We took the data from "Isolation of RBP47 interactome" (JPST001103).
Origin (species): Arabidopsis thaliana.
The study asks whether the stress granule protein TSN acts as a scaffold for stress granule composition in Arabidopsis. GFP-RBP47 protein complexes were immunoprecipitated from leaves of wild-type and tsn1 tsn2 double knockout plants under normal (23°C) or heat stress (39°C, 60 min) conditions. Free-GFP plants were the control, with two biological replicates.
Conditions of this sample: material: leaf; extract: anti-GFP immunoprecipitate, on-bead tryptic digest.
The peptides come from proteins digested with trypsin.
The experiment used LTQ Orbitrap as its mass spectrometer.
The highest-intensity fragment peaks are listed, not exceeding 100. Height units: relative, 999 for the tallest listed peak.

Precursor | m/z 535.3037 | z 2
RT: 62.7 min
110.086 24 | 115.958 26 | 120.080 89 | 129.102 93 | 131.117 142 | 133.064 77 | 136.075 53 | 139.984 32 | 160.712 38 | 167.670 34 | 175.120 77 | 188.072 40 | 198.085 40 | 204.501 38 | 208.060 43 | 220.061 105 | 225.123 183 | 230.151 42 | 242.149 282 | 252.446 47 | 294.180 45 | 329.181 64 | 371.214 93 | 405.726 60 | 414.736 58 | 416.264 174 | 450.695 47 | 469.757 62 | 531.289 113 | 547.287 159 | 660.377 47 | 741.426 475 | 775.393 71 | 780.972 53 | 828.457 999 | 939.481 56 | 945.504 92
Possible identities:
1) LQSPIDIQR (secure)
Mods: none
Error: +0.1 ppm
Backbone bonds with an ion: 5 of 8
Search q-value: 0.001
Stretches of unproven order: L1-Q2, P4-I5, I7-Q8
Marked peaks:
- 175.120: y1+
- 225.123: b2-NH3+
- 242.149: b2+
- 329.181: b3+
- 371.214: y6++
- 405.726: y7-H2O++
- 414.736: y7++
- 416.264: y3+
- 469.757: y8-H2O++
- 531.289: y4+
- 741.426: y6+
- 828.457: y7+
- 939.481: y8-NH3+